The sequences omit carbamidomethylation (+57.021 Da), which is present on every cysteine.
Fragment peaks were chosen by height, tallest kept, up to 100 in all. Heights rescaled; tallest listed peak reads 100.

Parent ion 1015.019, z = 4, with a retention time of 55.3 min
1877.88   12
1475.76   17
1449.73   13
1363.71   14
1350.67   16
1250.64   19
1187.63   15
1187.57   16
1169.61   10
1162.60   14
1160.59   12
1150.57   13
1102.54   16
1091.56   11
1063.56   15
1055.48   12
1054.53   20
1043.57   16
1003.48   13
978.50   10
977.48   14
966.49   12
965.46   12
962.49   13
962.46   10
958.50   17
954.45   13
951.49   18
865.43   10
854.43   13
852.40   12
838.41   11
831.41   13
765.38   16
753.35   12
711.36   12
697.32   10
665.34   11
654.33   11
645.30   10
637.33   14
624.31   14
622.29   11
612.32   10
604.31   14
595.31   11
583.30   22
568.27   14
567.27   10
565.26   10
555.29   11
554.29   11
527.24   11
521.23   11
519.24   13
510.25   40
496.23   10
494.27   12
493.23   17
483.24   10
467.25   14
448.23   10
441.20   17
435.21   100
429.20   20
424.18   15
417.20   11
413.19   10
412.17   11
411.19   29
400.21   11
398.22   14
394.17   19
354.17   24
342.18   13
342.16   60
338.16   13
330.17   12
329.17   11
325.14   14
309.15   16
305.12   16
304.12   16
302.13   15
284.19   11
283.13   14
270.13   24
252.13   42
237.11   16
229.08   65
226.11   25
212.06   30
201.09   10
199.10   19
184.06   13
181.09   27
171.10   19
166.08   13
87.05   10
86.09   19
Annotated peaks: -
Possible peptides: no peptide assigned
Observed mass: 4056.047 Da

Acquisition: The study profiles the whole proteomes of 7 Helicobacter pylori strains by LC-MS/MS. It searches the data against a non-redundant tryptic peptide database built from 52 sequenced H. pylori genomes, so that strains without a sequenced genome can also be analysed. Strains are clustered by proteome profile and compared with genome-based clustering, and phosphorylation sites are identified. The peptides result from digestion with trypsin. Fragment masses are of low resolution, good to about 0.5 m/z.